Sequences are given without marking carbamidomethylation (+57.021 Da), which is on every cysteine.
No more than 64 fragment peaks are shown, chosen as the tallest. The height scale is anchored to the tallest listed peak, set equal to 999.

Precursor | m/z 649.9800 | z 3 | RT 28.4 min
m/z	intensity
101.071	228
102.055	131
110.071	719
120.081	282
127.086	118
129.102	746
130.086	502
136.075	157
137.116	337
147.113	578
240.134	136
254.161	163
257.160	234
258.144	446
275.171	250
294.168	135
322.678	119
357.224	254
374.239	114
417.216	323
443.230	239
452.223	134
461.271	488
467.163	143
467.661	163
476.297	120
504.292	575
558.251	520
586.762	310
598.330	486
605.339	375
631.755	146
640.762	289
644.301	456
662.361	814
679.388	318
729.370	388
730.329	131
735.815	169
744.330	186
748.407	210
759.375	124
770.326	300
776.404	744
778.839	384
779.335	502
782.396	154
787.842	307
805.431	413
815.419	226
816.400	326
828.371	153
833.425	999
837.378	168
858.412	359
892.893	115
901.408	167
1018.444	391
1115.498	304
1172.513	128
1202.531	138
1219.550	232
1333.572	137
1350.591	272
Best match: RSLFTGNGPCEMHSVQK, 0.90
Modified residues: only the fixed ones
Formula: C81H130N26O26S2
Error: +4.7 ppm
Intensity explained: 86%
Protein: Paired amphipathic helix protein Sin3b (SIN3B, O75182)
Residues: 240-256
Species: Homo sapiens
Measured neutral mass: 1946.918 Da
Order taken from the database: R1-L3
Explained peaks:
Q immonium	101.071
E immonium	102.055
H immonium	110.071
F immonium	120.081
y_1-H2O	129.102
y_1-NH3	130.086
y_1	147.113
y_2-H2O	257.160
y_2-NH3	258.144
y_2	275.171
b_5-H2O²⁺	294.168
b_6-H2O²⁺	322.678
b_3	357.224
y_3	374.239
b_8²⁺	417.216
HSVQ internal	452.223
y_4	461.271
a_4	476.297
b_4	504.292
y_9²⁺	558.251
y_10²⁺	586.762
y_5	598.330
b_5	605.339
parent-NH3³⁺	644.301
b_6	662.361
y_6	729.370
b_13-NH3²⁺	735.815
b_13²⁺	744.330
a_7	748.407
b_7-NH3	759.375
b_7	776.404
b_14-H2O²⁺	778.839
b_14-NH3²⁺	779.335
b_14²⁺	787.842
a_8	805.431
b_8-H2O	815.419
b_8-NH3	816.400
b_15-H2O²⁺	828.371
b_8	833.425
b_15²⁺	837.378
y_7	858.412
b_16-NH3²⁺	892.893
b_16²⁺	901.408
y_8	1018.444
y_9	1115.498
y_10	1172.513
b_11-NH3	1202.531
b_11	1219.550
b_12-NH3	1333.572
b_12	1350.591

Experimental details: Taxon: Homo sapiens. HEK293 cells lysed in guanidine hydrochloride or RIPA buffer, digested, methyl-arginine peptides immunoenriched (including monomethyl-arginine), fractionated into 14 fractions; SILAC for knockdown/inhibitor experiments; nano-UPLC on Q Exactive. Sample conditions: strain: HEK293; material: cells; extract: total proteome; method: SILAC labelling; fraction: 02. The sample was digested using trypsin. Which fragmentation method? HCD.